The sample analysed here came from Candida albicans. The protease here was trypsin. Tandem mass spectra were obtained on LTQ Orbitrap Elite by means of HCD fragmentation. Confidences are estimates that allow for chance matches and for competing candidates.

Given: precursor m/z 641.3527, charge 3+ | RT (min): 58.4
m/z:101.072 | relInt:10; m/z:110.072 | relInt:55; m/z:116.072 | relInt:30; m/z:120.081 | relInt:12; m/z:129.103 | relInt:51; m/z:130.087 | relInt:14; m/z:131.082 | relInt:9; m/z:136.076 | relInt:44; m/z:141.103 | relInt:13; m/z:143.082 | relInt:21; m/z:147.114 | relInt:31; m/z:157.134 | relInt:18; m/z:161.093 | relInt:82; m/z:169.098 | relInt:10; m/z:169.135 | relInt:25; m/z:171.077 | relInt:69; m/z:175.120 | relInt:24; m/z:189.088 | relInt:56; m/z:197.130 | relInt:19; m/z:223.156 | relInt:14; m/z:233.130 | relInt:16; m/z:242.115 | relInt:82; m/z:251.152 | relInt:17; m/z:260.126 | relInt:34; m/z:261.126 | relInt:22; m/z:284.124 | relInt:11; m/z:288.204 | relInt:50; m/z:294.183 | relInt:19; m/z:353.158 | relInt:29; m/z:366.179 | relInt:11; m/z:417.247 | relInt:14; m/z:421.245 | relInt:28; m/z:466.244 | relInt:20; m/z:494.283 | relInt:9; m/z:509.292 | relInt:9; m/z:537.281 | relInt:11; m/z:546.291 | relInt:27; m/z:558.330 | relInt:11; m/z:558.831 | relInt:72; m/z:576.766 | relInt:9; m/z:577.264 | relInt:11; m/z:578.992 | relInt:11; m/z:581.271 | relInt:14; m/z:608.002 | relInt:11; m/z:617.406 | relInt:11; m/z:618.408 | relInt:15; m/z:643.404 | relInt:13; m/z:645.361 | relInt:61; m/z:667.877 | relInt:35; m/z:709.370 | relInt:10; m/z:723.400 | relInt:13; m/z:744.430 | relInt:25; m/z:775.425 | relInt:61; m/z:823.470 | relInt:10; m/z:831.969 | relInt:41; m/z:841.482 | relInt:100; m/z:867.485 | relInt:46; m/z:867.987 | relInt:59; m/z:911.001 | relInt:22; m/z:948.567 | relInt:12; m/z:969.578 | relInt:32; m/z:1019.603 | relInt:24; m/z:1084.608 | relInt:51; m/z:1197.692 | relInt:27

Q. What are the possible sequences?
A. TSALSQHIDKPVVEEIR - almost certain, 99%

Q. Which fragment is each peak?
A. y1 = 175.120, y2 = 288.204, y3 = 417.247, y4 = 546.291, y5 = 645.361, y6 = 744.430, y7 = 841.482, y7^2 = 421.245, y8 = 969.578, y9 = 1084.608, y10 = 1197.692, y11^2 = 667.877, y13^2 = 775.425, y14^2 = 831.969, y15^2 = 867.485, y16^2 = 911.001, b2 = 189.088, b3 = 260.126, y7-H2O = 823.470, y12-NH3^2 = 723.400, b2-H2O = 171.077, b3-H2O = 242.115, a2 = 161.093, internal PV-CO = 169.135, internal PV = 197.130, internal HI-CO = 223.156, internal HI = 251.152, internal SQH = 353.158, internal HID = 366.179, internal LSQH = 466.244, imm Q = 101.072, imm H = 110.072, y15^2+i = 867.987

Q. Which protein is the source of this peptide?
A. Mitochondrial 37S ribosomal protein MRPS16 (CAALFM_C701020CA, A0A1D8PQR2), residues 143 to 159.

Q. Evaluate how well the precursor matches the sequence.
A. The error is +4.9 ppm relative to the theoretical m/z of 641.3496.

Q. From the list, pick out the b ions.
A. b2 and b3.